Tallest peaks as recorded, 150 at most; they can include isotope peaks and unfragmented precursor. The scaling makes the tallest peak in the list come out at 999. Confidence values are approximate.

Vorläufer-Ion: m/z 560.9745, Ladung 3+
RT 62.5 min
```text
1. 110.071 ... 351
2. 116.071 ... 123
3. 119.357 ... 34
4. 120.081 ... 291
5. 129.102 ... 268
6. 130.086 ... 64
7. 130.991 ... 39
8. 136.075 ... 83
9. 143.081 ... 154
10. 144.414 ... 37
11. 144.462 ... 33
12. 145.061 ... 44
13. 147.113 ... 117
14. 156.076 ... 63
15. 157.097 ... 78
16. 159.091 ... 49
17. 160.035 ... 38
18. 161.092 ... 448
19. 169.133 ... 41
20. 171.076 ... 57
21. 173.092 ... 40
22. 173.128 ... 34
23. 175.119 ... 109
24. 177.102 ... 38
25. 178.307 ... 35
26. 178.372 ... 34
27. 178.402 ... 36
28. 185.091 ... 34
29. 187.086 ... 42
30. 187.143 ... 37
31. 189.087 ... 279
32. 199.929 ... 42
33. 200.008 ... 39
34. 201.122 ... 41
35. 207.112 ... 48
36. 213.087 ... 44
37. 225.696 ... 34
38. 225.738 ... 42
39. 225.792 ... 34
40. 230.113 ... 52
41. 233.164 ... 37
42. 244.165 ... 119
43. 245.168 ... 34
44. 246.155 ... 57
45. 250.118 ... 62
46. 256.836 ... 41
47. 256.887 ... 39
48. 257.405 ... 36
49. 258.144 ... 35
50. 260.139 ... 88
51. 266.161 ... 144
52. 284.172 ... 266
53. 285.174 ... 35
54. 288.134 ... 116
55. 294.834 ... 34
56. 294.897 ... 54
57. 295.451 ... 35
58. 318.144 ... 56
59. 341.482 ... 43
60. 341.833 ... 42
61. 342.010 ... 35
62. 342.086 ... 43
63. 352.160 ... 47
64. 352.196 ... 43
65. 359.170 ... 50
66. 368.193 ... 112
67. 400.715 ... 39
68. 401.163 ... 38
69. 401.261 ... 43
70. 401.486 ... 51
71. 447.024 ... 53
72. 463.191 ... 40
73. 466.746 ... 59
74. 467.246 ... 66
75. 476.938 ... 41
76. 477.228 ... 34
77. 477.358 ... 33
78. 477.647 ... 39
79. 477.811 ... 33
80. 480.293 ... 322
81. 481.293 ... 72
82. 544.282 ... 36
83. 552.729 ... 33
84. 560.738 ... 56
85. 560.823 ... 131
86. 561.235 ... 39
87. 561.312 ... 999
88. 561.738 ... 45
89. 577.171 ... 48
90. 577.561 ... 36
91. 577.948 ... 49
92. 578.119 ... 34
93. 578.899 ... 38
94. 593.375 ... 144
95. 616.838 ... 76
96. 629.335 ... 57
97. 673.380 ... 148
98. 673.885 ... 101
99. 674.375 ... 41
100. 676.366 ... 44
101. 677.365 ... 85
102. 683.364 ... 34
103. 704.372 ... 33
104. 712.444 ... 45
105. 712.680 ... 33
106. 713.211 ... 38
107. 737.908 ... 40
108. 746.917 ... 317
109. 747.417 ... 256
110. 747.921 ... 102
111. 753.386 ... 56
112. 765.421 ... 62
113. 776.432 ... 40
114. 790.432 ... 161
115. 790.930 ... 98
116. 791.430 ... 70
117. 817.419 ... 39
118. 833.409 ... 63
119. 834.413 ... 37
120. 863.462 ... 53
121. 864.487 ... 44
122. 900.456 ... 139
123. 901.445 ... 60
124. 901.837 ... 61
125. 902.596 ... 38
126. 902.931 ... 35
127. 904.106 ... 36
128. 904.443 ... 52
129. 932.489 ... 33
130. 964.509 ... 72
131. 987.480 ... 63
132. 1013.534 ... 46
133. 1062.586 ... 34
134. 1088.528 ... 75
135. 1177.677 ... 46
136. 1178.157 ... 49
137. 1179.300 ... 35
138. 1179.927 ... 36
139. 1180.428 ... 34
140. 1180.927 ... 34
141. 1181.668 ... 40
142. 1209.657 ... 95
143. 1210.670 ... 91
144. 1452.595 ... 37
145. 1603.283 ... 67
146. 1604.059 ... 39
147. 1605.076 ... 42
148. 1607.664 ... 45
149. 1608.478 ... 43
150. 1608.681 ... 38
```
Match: TSFIRPDVGDIPVHK (confident)
Mods: none | Formula: C76H121N21O22 | Precursor mass error: +1.3 ppm | Share of listed intensity explained: 40% | Organism: Phaffia rhodozyma | Residues the ladder does not order: R5-D7, G9-D10, P12-V13
Interpreted peaks:
m/z 110.071: imm H
m/z 120.081: imm F
m/z 129.102: y1-H2O
m/z 130.086: y1-NH3
m/z 147.113: y1
m/z 157.097: int. VG
m/z 161.092: a2
m/z 171.076: b2-H2O
m/z 185.091: int. PD-CO
m/z 189.087: b2
m/z 213.087: int. PD
m/z 266.161: y2-H2O
m/z 284.172: y2
m/z 285.174: y2 isotope
m/z 318.144: b3-H2O
m/z 480.293: y4
m/z 481.293: y4 isotope
m/z 593.375: y5
m/z 616.838: y11^2
m/z 673.380: y12^2
m/z 673.885: y12^2 isotope
m/z 737.908: y13-H2O^2
m/z 746.917: y13^2
m/z 747.417: y13^2 isotope
m/z 747.921: y13^2 2nd isotope
m/z 765.421: y7
m/z 790.432: y14^2
m/z 790.930: y14^2 isotope
m/z 791.430: y14^2 2nd isotope
m/z 817.419: b7
m/z 864.487: y8
m/z 1088.528: b10

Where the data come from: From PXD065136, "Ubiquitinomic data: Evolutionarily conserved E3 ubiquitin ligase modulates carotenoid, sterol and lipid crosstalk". Sample source (organism): Phaffia rhodozyma. Sample conditions: strain: CBS 6938; material: cells; time: 12 h culture; extract: K-ε-GG ubiquitin remnant peptide enrichment. Digestion was done with trypsin. Precursors were fragmented using HCD; instrument: Q Exactive HF-X.